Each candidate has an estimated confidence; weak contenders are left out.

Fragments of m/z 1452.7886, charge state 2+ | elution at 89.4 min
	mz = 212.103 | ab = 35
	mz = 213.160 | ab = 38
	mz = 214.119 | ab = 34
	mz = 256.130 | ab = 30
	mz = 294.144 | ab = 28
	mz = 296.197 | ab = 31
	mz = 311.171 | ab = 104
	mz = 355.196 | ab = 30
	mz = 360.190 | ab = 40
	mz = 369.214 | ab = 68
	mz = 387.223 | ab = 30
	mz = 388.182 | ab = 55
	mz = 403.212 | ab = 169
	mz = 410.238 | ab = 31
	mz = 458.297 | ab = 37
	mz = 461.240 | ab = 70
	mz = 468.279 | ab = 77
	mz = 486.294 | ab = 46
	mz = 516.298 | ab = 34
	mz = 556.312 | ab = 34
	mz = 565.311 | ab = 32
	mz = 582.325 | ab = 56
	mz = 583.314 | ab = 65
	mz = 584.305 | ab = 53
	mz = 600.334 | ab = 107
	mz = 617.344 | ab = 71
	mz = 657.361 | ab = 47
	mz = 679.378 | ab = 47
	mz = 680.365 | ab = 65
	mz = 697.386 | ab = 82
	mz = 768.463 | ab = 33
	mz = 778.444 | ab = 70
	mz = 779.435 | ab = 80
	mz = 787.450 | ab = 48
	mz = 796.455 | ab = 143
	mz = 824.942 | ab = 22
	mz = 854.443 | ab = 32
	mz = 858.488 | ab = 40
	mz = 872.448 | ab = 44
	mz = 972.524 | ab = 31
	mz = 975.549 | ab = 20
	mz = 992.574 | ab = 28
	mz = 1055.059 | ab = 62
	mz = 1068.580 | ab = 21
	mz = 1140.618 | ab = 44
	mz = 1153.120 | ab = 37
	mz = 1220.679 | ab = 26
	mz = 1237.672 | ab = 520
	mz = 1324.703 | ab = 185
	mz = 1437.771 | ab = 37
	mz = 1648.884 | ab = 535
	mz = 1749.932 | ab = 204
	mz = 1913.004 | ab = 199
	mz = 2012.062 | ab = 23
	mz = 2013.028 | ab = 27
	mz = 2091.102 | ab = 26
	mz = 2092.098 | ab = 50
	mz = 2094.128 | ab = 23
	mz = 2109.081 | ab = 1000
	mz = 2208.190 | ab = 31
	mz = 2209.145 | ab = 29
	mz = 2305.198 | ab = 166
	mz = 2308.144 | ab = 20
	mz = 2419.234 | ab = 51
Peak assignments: 403.212 y3 +PMR | 516.298 y4 +L | 617.344 y5 +T | 787.450 y7 +GI | 858.488 y8 +A | 972.524 y9 +N | 1140.618 y11 +PA | 1237.672 y12 +P | 1324.703 y13 +S | 1648.884 y16 +PNL | 824.942 y16²⁺ | 1749.932 y17 +T | 1913.004 y18 +Y | 2012.062 y19 +V | 1055.059 y20²⁺ +P | 2208.190 y21 +V | 1153.120 y22²⁺ +P | 213.160 b2 +VL | 387.223 b4 +SS | 486.294 b5 +V | 600.334 b6 +N | 697.386 b7 +P | 796.455 b8 +V | 992.574 b10 +PV | 2091.102 y20-H2O | 2092.098 y20-NH3 | 369.214 b4-H2O | 468.279 b5-H2O | 582.325 b6-H2O | 583.314 b6-NH3 | 679.378 b7-H2O | 680.365 b7-NH3 | 778.444 b8-H2O | 779.435 b8-NH3 | 975.549 b10-NH3 | 458.297 a5 | 768.463 a8 | 212.103 int NP | 214.119 int VN | 296.197 int VPV | 311.171 int VNP | 360.190 int PVY | 388.182 int SSVN | 410.238 int VNPV | 461.240 int PVYT | 556.312 int PVPVY | 657.361 int PVPVYT
Leading candidate: VLSSVNPVPVYTPNLSPPANAGITLPMR 0.99
Modifications: none | Calculated monoisotopic mass: 2903.5579 Da | Precursor neutral mass: 2903.563 Da | Residues the ladder does not order: V1-L2, P13-L15, P18-A19, G22-I23, P26-R28

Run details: Origin (species): Mus musculus. Conditions of this sample: material: nuclear extract; extract: GFP-trap immunoprecipitate. The digestion used trypsin. The fragmentation method was HCD, and the measurements were made on Q Exactive HF-X.